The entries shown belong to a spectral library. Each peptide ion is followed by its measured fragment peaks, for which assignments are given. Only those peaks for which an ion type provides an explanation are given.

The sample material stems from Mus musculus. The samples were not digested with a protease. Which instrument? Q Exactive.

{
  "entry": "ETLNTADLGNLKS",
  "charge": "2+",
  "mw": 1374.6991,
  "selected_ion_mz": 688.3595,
  "peaks": [[102.055,90,"a1"],[203.103,41,"a2"],[213.086,100,"b2-H2O"],[231.096,61,"b2"],[234.144,42,"y2"],[451.235,47,"y9-NH3²⁺"],[518.296,42,"y5"],[631.378,41,"y6"],[746.409,42,"y7"],[817.443,55,"y8"],[918.483,59,"y9"],[1032.526,66,"y10"]]
}
Probability correct: 99%

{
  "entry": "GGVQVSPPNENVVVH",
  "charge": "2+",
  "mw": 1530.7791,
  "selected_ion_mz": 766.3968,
  "peaks": [[101.070,7,"Imm-Q"],[110.071,6,"Imm-H"],[214.118,19,"b3"],[228.134,15,"VQ internal"],[255.144,5,"y2"],[313.188,4,"NVV internal"],[325.151,8,"b4-NH3"],[342.177,17,"b4"],[413.250,7,"a5"],[438.197,4,"PPNE internal"],[441.245,8,"b5"],[510.266,4,"b6-H2O"],[528.277,11,"b6"],[552.241,4,"PPNEN internal"],[651.309,15,"PPNENV internal"],[810.410,5,"y7"],[907.461,13,"y8"],[987.497,4,"y9-NH3"],[1004.514,100,"y9"],[1073.529,5,"y10-H2O"],[1091.544,46,"y10"],[1190.613,11,"y11"]]
}
Probability correct: 99%